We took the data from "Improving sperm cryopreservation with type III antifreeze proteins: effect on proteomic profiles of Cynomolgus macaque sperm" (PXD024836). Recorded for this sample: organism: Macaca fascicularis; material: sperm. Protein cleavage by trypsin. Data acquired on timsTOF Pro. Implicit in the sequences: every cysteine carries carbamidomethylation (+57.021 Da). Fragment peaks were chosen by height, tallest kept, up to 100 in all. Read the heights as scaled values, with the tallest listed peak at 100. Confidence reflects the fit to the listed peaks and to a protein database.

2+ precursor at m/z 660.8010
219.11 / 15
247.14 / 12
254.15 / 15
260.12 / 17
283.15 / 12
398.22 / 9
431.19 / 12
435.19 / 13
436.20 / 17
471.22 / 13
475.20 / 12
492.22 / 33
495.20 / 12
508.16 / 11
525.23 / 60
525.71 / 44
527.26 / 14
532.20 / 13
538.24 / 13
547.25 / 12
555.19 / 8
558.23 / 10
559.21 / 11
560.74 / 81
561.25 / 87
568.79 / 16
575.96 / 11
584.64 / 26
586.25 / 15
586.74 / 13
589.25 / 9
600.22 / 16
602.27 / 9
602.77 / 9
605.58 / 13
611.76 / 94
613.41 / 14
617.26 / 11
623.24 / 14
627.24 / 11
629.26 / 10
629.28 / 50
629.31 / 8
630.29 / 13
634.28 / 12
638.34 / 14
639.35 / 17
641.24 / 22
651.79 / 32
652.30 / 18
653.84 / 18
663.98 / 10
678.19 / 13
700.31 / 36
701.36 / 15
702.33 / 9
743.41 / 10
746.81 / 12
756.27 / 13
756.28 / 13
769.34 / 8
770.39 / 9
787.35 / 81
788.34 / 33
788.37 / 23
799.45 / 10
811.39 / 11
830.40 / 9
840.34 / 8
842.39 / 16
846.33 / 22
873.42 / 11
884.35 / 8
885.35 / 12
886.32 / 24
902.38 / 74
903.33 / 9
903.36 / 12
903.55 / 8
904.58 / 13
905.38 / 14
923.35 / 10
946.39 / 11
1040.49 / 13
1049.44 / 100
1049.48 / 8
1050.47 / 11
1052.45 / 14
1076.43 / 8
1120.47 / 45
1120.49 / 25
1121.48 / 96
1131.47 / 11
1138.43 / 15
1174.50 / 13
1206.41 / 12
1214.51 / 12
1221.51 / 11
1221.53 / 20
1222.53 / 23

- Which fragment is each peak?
  254.15: b3-18; 475.20: y4-17; 492.22: y4; 525.23: y9^2+; 560.74: y10^2+; 561.25: y10^2+ 13C; 602.27: y11-18^2+; 602.77: y11-18^2+ 13C; 629.28: y5; 651.79: prec-18^2+; 700.31: y6; 769.34: y7-18; 787.35: y7; 884.35: y8-18; 885.35: y8-17; 902.38: y8; 1049.44: y9; 1120.49: y10; 1174.50: b11; 1221.53: y11; 1222.53: y11 13C

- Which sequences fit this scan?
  {"VTAFDSAHDTEK": 0.99}

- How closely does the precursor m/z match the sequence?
  That is an error of -9.0 ppm, since the calculated m/z is 660.8070.

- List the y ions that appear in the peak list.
  y4, y5, y6, y7, y8, y9, y10 and y11.

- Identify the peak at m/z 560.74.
  m/z 560.74 = y10^2+; the last 10 residues (AFDSAHDTEK), charge 2+.

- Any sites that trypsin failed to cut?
  No missed sites.